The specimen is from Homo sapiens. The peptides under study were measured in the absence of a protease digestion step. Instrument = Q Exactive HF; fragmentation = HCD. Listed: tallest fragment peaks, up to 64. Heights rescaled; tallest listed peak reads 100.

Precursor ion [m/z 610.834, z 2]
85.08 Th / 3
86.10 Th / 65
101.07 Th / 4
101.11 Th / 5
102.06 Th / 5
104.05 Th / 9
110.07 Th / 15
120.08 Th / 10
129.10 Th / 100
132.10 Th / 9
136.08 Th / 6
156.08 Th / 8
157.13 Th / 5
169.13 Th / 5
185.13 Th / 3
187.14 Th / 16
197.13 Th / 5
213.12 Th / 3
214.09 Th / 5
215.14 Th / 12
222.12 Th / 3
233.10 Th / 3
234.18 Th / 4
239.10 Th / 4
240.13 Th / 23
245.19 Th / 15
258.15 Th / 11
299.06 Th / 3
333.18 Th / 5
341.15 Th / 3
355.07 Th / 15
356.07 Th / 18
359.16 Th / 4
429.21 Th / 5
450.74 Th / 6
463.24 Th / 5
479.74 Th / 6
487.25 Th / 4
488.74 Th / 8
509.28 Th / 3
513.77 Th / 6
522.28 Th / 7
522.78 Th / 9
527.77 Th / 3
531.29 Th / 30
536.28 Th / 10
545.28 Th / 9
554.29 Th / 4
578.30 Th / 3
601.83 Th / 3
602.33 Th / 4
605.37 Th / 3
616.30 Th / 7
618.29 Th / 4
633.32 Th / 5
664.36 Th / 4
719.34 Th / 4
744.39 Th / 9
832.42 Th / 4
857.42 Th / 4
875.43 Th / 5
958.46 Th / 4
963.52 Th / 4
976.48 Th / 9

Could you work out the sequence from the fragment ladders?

Since the precursor at m/z 610.834 has charge 2+, its neutral mass is 1219.653 Da.

With water plus a proton (19.018) as the starting point, the y ladder from the C-terminus reads:
y1 132.10: +113.08 = L/I
y2 245.19: +113.09 = L/I
y ion 605.37: +360.18 = unidentified residues
y ion 963.52: +358.15 = unidentified residues
Mass difference, last y ion to MH+: 257.14 = tentatively E + K, or R + T, order unknown

b-ion series, N-terminus onward, starting at 1.007 (a proton):
b2 258.15: +257.14 = tentatively E + K, or R + T, order unknown
b4 487.25: +229.10 = tentatively Q + T, order unknown
b5 616.30: +129.05 = E
b6 744.39: +128.09 = K
b7 875.43: +131.04 = M
b8 976.48: +101.05 = T
Delta (MH+ - H2O - last b): 226.17 = possibly L/I + L/I

So far the sequence reads <257.14><229.10>EKMTLL, with masses in place of the unread parts. Each L may be isoleucine.

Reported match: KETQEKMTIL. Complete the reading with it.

257.14: KE, 257.138 by calculation
229.10: TQ, 229.106 by calculation
The whole peptide comes to 1219.648 Da, against 1219.653 measured.

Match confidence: 0.99
Interpreted peaks: 86.10 -> imm. L/I, 101.07 -> imm. Q, 101.11 -> a(1), 102.06 -> imm. E, 104.05 -> imm. M, 132.10 -> y(1), 240.13 -> b(2)-H2O, 245.19 -> y(2), 258.15 -> b(2), 341.15 -> int ETQ-H2O, 359.16 -> int ETQ, 429.21 -> b(7)-H2O++, 479.74 -> b(8)-H2O++, 487.25 -> b(4), 488.74 -> b(8)++, 536.28 -> b(9)-H2O++, 545.28 -> b(9)++, 601.83 -> p-H2O++, 602.33 -> p-H2O++ M+1, 605.37 -> y(5), 616.30 -> b(5), 744.39 -> b(6), 857.42 -> b(7)-H2O, 875.43 -> b(7), 958.46 -> b(8)-H2O, 963.52 -> y(8), 976.48 -> b(8)